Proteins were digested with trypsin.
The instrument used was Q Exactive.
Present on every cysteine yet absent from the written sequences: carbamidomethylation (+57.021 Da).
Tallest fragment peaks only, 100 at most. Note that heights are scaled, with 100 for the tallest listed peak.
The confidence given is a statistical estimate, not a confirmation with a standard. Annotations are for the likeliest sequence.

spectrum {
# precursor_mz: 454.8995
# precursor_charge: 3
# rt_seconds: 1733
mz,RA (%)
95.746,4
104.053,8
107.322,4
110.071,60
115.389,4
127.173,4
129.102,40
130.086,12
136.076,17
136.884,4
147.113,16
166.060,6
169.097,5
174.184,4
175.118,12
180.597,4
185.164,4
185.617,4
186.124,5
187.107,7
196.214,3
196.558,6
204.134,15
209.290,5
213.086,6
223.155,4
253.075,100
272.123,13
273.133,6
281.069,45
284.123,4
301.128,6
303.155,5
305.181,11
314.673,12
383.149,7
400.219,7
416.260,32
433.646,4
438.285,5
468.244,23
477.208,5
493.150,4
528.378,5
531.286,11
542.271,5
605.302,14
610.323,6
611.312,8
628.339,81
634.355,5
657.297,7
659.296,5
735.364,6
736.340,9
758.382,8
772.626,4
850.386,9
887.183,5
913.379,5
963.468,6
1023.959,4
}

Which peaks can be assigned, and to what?
147.113 (y1); 204.134 (y2); 305.181 (y3); 468.244 (y4); 605.302 (y5); 303.155 (y5++); 736.340 (y6); 850.386 (y7); 963.468 (y8); 186.124 (b2); 400.219 (b4); 758.382 (b7); 129.102 (y1-H2O); 130.086 (y1-NH3); 187.107 (y2-NH3); 169.097 (b2-NH3); 284.123 (b3-NH3); 610.323 (b6-NH3); 272.123 (internal GDV); 383.149 (internal NMH); 104.053 (imm M); 110.071 (imm H); 136.076 (imm Y)

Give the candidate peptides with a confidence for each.
KGDVLNMHYTGK
Probability correct: 99%

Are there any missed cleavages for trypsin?
n = 1; after K1.

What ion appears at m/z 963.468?
At m/z 963.468 the ion is y8, which denotes the last 8 residues (LNMHYTGK), charge 1+.